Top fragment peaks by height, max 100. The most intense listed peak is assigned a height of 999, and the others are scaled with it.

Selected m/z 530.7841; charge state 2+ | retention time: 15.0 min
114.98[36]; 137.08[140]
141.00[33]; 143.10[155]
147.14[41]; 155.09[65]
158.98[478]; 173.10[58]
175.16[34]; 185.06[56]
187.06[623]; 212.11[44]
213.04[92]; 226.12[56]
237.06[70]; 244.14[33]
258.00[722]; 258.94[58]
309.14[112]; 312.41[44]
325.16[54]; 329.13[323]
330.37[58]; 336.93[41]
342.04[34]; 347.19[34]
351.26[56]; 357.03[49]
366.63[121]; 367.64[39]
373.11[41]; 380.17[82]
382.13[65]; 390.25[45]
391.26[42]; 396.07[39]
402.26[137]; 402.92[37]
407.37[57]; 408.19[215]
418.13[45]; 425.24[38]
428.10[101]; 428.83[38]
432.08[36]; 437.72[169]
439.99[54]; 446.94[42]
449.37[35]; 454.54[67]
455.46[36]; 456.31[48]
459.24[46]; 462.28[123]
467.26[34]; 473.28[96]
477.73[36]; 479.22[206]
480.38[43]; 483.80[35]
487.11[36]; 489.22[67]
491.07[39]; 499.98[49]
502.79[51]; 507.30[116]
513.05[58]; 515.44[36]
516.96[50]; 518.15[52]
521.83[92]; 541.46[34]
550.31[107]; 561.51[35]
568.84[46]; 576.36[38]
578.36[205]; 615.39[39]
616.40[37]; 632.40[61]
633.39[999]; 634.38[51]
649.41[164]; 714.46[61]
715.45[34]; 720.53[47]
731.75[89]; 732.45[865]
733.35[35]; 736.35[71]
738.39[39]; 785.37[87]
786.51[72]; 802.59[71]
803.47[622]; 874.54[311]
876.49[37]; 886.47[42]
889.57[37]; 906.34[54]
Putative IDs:
  DAAAVGNHVAK(+8.01)	near certain, 99%
Modifications: a heavy SILAC label on K11; Elemental formula: C38[13C]6H73N13[15N]2O15; Error: -1.5 ppm; Share of listed intensity explained: 59%; Backbone bonds with an ion: 10 of 10; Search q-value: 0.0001; Source protein: NEDD8-activating enzyme E1 regulatory subunit (NAE1, Q13564); Residues: 353-363; Residues the ladder does not order: none
Peak identities:
ion	m/z
y1-H2O	137.08
y1	155.09
a2	158.98
b2	187.06
y2	226.12
b3	258.00
y3	325.16
b4	329.13
y7++	366.63
y8++	402.26
b5	428.10
y9++	437.72
y4	462.28
b6-H2O	467.26
y10++	473.28
parent-H2O++	521.83
y5	576.36
y6	633.39
y6 M+1	634.38
y7	732.45
y7 M+1	733.35
b8	736.35
y8	803.47
y9	874.54
b10	906.34

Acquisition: This sample is of Homo sapiens origin. The sample: strain: HEK293 Flp-In T-REx; material: whole cell lysate; medium: SILAC DMEM high glucose with 10% dialyzed FBS; time: 72 h after siRNA transfection; silac mix: TRABD siRNA versus non-targeting siRNA. Proteins were proteolysed with trypsin. The mass spectrometer used was Orbitrap Ascend, with HCD as the fragmentation method. MS2 resolution: low (0.5 m/z tolerance).